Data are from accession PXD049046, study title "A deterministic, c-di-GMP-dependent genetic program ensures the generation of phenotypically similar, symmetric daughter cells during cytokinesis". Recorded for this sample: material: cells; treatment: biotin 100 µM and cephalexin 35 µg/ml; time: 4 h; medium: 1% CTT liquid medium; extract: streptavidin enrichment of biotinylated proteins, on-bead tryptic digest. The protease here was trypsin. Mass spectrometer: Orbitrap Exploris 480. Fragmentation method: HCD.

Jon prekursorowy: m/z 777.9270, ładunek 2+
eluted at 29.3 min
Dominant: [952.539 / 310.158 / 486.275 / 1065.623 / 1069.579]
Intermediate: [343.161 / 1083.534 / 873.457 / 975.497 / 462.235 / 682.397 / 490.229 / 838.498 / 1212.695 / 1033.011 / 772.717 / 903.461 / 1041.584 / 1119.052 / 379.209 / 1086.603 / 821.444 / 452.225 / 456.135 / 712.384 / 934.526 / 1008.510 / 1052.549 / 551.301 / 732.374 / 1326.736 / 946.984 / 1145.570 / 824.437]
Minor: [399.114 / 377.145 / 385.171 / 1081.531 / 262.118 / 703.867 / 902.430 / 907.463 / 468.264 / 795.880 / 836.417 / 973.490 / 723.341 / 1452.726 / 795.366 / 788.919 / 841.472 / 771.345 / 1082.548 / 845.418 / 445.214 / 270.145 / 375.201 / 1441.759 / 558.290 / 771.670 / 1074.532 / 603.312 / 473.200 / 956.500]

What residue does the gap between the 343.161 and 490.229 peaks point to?
The peaks are 147.068 apart, matching phenylalanine (F) with residue mass 147.068.

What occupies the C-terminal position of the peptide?
That is leucine or isoleucine (L/I).

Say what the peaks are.
  262.118 int(NF)
  343.161 b3+
  375.201 int(NFI)
  377.145 int(DNF)
  462.235 a4+
  468.264 y6-NH3++
  473.200 b4-NH3+
  486.275 y2+
  490.229 b4+
  551.301 int(PVK(bio))
  603.312 b5+
  682.397 y4+
  703.867 b10-NH3++
  712.384 b10++
  838.498 y5+
  873.457 b7+
  952.539 y6+
  1041.584 a9+
  1052.549 b9-NH3+
  1065.623 y7+
  1069.579 b9+
  1212.695 y8+
  1326.736 y9+
  1441.759 y10+

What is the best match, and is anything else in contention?
LDNFINRPVK(bio)L
Match probability: 90%

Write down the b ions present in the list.
b3, b4, b5, b7, b9 and b10.